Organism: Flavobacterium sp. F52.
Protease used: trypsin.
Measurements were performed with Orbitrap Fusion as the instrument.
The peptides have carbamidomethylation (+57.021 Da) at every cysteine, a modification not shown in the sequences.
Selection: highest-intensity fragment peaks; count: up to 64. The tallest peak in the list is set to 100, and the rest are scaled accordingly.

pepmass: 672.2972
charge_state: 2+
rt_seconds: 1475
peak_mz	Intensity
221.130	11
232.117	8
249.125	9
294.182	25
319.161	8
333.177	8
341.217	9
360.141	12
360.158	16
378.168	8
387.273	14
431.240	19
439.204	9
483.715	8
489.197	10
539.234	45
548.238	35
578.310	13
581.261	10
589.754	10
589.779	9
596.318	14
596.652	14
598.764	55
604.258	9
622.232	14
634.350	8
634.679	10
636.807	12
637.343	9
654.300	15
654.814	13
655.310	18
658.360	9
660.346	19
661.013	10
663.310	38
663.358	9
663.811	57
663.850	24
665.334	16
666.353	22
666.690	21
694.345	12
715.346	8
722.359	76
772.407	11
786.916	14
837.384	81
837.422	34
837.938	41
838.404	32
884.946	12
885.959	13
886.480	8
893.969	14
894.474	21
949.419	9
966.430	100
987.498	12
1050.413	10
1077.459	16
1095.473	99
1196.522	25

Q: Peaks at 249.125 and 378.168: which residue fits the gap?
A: The peaks are 129.043 apart, matching glutamate (E) with residue mass 129.043.

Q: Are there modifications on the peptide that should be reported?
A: No modifications to list.

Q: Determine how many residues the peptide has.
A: Its length is 11 residues.

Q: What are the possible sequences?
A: FTEEDGSFHFK [0.99]

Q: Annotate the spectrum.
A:
| m/z | ion |
|---|---|
| 221.130 | a2 |
| 249.125 | b2 |
| 294.182 | y2 |
| 333.177 | y5^2+ |
| 360.141 | internal TEE |
| 360.158 | b3-H2O |
| 378.168 | b3 |
| 431.240 | y3 |
| 483.715 | y8^2+ |
| 489.197 | b4-H2O |
| 539.234 | y9-H2O^2+ |
| 548.238 | y9^2+ |
| 578.310 | y4 |
| 589.754 | y10-H2O^2+ |
| 598.764 | y10^2+ |
| 622.232 | b5 |
| 665.334 | y5 |
| 722.359 | y6 |
| 837.384 | y7 |
| 949.419 | y8-NH3 |
| 966.430 | y8 |
| 1050.413 | b9 |
| 1077.459 | y9-H2O |
| 1095.473 | y9 |
| 1196.522 | y10 |

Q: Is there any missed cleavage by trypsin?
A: Missed sites: 0.

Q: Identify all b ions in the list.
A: b2, b3, b5 and b9.

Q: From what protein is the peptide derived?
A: DNA-binding protein (BB050_00445, A0AAC9CWY9, Flavobacterium anhuiense), residues 51 to 61; it is shared, with other genes numbering 1.